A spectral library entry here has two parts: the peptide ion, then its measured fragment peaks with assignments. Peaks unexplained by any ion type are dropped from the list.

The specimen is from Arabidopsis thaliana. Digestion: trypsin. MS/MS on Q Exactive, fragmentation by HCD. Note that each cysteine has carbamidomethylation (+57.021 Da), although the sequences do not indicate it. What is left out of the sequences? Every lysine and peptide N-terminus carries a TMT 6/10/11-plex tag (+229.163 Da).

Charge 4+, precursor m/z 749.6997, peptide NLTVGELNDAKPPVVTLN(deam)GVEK
169.14 7 PV-CO internal
187.08 7 GE internal
197.13 8 PV internal
230.17 85 cleaved tag
294.19 18 y3-NH3++
344.22 9 b1
376.28 48 y1
393.26 15 PPVV internal
429.31 16 a2
457.30 14 b2
487.32 8 y2-H2O
494.30 9 PPVVT internal
505.33 59 y2
544.34 6 DAK internal
558.36 24 b3
604.40 15 y3
657.42 20 b4
661.42 35 y4
691.92 7 y11++
692.42 8 y11++ isotope
714.45 17 b5
758.44 9 y5-H2O
776.45 75 y5
798.97 12 b11-NH3++
799.47 17 b11-NH3++ isotope
807.48 67 b11++
807.98 100 b11++ isotope
843.49 39 b6
889.53 13 y6
954.07 8 b14++
954.57 17 y14-H2O++
956.58 7 b7
990.59 8 y7
1185.65 10 b9
1256.70 6 b10
1257.70 7 b10 isotope
Confidence in the match: 99%

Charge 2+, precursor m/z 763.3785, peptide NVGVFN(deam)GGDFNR
120.08 32 F immonium
158.09 12 y1-NH3
175.12 29 y1
230.17 65 cleaved tag
231.18 7 cleaved tag isotope
272.13 11 y2-NH3
316.22 11 a1
344.21 41 b1
415.28 13 a2
436.23 52 y3
443.28 13 b2
500.30 21 b3
571.37 11 a4
599.37 29 b4
665.30 100 y6
746.44 16 b5
780.33 21 y7
861.46 32 b6
927.40 10 y8
1083.50 12 y10
1090.54 13 b9
1091.53 9 b9 isotope
1182.56 9 y11
1351.61 7 b11
Confidence in the match: 99%